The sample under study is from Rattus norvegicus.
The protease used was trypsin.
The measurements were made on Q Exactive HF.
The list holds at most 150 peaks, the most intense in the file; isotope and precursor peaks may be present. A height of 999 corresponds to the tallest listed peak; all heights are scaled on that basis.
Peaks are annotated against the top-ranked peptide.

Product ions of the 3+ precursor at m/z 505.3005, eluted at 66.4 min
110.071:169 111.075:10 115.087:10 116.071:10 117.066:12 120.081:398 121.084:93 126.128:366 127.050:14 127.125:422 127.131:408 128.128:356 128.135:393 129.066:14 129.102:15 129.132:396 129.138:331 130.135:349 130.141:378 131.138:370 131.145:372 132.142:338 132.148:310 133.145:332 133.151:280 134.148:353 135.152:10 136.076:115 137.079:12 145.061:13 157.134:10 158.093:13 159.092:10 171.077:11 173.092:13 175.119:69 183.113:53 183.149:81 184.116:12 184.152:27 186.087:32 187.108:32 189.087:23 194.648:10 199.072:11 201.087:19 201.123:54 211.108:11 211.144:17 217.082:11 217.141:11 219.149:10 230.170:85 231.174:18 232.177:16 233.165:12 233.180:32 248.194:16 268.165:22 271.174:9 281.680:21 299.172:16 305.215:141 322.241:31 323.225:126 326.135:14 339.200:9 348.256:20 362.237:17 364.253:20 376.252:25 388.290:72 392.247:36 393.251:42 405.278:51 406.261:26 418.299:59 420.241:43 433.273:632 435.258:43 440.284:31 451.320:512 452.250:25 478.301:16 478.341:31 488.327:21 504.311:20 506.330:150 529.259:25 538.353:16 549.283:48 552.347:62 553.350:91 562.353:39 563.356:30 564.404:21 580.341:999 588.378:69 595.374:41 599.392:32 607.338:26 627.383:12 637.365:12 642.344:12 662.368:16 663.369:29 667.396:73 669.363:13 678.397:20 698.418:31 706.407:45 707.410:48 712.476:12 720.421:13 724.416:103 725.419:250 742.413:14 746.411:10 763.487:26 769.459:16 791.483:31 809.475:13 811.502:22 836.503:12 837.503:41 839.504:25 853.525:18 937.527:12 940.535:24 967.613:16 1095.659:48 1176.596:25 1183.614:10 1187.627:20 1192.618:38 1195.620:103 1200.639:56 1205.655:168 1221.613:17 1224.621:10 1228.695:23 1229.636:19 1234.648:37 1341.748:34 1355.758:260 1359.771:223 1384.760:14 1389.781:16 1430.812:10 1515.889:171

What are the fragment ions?
- 451.320: y(1) +K(tmtpro)
- 667.396: y(3) +SE
- 724.416: y(4) +G
- 837.503: y(5) +I
- 433.273: b(1) +(tmtpro)-Q
- 580.341: b(2) +F
- 562.353: y(2)-H2O
- 281.680: y(2)-H2O++
- 706.407: y(4)-H2O
- 405.278: a(1)
- 552.347: a(2)
- 117.066: int(GS-CO)
- 127.050: int(GS-H2O)
- 145.061: int(GS)
- 183.149: int(PI-CO)
- 189.087: int(SE-CO)
- 199.072: int(SE-H2O)
- 211.144: int(PI)
- 217.082: int(SE)
- 268.165: int(PIG)
- 120.081: imm F
- 305.215: whole tag
- 126.128: reporter
- 127.125: reporter
- 127.131: reporter
- 128.128: reporter
- 128.135: reporter
- 129.132: reporter
- 129.138: reporter
- 130.135: reporter
- 130.141: reporter
- 131.138: reporter
- 131.145: reporter
- 132.142: reporter
- 132.148: reporter
- 133.145: reporter
- 133.151: reporter
- 134.148: reporter
- 135.152: reporter
- 121.084: imm F M+1
- 184.152: int(PI-CO) M+1
- 563.356: y(2)-H2O M+1

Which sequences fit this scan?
{"(tmtpro)-QFPIGSEK(tmtpro)": 0.99}

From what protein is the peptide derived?
Thrombospondin type-1 domain-containing protein 7A (Thsd7a, F1MA97), residues 383 to 390.

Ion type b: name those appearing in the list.
b1 and b2.

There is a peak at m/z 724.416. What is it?
m/z 724.416 is y(4): the last 4 residues (GSEK), charge 1+.